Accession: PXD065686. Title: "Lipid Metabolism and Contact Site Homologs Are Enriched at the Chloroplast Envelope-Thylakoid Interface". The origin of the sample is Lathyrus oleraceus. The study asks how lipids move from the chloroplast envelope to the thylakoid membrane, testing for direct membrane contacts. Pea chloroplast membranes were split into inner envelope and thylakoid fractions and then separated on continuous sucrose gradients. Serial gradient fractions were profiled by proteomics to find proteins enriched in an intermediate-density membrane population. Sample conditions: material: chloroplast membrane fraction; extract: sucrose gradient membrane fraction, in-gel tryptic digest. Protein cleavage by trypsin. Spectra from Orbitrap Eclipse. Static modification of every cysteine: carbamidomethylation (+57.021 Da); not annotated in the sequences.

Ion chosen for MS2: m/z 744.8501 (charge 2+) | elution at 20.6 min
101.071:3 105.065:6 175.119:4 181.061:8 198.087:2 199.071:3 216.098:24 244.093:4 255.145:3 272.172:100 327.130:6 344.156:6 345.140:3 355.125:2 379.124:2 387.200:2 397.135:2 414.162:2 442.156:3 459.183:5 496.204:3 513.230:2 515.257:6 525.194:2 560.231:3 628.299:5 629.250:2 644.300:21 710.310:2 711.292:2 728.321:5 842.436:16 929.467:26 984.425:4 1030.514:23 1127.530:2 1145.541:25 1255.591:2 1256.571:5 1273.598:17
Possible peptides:
1. SQQDTSVVEQDPR	0.99
Calculated mass: 1487.6852 Da
Share of listed intensity explained: 90%
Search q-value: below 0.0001
Protein's organism: Pisum sativum
Precursor neutral mass: 1487.686 Da
Fragment annotation: 101.071 -> immonium Q, 175.119 -> y1, 198.087 -> b2-H2O, 199.071 -> b2-NH3, 216.098 -> b2, 244.093 -> internal QD, 255.145 -> y2-NH3, 272.172 -> y2, 327.130 -> b3-NH3, 344.156 -> b3, 345.140 -> internal QDT, 387.200 -> y3, 442.156 -> b4-NH3, 459.183 -> b4, 515.257 -> y4, 560.231 -> b5, 628.299 -> y11-H2O²⁺, 629.250 -> b6-H2O, 644.300 -> y5, 728.321 -> b7-H2O, 842.436 -> y7, 929.467 -> y8, 1030.514 -> y9, 1127.530 -> y10-H2O, 1145.541 -> y10, 1255.591 -> y11-H2O, 1256.571 -> y11-NH3, 1273.598 -> y11